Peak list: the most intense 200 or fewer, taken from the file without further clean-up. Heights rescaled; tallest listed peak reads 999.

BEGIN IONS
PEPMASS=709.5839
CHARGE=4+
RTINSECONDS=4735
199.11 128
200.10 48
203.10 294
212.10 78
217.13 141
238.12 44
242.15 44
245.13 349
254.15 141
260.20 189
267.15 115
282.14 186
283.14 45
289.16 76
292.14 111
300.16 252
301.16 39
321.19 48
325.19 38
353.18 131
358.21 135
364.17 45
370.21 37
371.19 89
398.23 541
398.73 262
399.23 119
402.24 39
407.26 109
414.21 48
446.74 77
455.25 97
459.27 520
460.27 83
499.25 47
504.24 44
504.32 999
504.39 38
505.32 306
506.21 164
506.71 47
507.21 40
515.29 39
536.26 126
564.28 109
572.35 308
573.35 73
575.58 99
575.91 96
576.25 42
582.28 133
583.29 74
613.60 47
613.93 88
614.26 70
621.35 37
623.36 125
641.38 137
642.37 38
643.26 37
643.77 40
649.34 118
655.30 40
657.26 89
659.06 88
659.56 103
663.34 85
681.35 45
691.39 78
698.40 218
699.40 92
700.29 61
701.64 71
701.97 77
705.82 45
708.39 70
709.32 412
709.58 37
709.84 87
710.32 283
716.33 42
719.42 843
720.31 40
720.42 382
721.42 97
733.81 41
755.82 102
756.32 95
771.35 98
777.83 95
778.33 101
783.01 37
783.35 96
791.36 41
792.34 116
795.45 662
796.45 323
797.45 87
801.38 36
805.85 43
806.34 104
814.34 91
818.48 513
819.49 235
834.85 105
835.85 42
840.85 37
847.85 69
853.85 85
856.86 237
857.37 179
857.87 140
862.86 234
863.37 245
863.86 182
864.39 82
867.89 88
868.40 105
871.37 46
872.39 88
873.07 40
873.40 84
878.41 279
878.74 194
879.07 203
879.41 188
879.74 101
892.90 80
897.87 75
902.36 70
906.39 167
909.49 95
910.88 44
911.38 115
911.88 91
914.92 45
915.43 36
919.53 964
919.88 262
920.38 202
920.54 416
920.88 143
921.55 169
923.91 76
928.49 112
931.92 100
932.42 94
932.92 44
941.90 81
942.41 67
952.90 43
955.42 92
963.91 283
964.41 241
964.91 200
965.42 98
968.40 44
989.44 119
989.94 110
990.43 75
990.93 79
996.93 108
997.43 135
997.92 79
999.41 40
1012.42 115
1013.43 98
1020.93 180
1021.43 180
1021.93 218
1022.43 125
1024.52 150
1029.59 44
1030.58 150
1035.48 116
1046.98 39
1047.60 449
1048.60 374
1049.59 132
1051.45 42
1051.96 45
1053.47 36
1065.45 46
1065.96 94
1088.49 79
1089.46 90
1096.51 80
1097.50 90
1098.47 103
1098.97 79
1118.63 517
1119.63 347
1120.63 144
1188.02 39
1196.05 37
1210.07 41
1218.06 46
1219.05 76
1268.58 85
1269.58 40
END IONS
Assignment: no reliable match
Measured neutral mass: 2834.306 Da

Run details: Material from Homo sapiens was analysed. Experimental condition: material: brain tissue, Brodmann area 39; extract: sarkosyl-insoluble fraction; clinical group: Pick's disease. Digested with trypsin. Spectra were acquired by HCD fragmentation; the instrument was Q Exactive HF.